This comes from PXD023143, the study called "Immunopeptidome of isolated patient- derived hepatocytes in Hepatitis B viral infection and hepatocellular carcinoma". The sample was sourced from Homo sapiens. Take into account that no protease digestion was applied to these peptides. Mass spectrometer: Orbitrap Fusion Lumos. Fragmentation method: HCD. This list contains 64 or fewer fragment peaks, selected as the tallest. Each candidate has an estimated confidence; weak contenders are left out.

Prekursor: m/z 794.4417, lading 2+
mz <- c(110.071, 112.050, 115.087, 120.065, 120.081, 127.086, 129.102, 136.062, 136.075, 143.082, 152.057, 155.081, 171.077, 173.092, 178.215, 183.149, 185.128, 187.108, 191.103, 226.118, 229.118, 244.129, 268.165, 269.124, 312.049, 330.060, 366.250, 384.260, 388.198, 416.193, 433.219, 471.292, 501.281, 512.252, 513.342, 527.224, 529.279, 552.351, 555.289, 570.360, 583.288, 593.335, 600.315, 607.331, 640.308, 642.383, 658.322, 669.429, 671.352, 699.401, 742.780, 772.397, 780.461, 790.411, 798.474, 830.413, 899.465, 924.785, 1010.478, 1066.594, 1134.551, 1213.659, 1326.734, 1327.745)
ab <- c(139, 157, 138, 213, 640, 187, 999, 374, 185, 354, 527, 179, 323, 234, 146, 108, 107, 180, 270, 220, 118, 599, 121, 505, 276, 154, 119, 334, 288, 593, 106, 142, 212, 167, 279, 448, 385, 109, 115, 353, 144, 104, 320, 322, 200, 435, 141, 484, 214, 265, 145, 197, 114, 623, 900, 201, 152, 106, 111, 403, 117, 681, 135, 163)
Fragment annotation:
115.087 internal AA-CO
120.065 y1
120.081 imm(F)
127.086 internal PG-CO
129.102 a2
143.082 internal AA
155.081 internal PG
173.092 y2-H2O
185.128 internal IA
187.108 internal VS
191.103 y2
229.118 internal VE
244.129 y3-H2O
268.165 b3-NH3
269.124 internal PGN
366.250 b4-H2O
384.260 b4
416.193 internal PGNF
471.292 b5
529.279 internal PGNFI
552.351 b6-H2O
570.360 b6
600.315 internal PGNFIA
607.331 b12++
669.429 b7
699.401 b14++
772.397 y8-H2O
780.461 b8-H2O
790.411 y8
798.474 b8
1066.594 b11
1213.659 b12
1326.734 b13
1327.745 b13 iso1
Ranked matches:
  GVKVSVVEPGNFIAAT	secure
Formula: C72H118N18O22
Calculated mass: 1586.8668 Da
Bonds covered: 10 of 15
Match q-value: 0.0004
Residues whose order the peaks leave open: G1-V4, P9-N11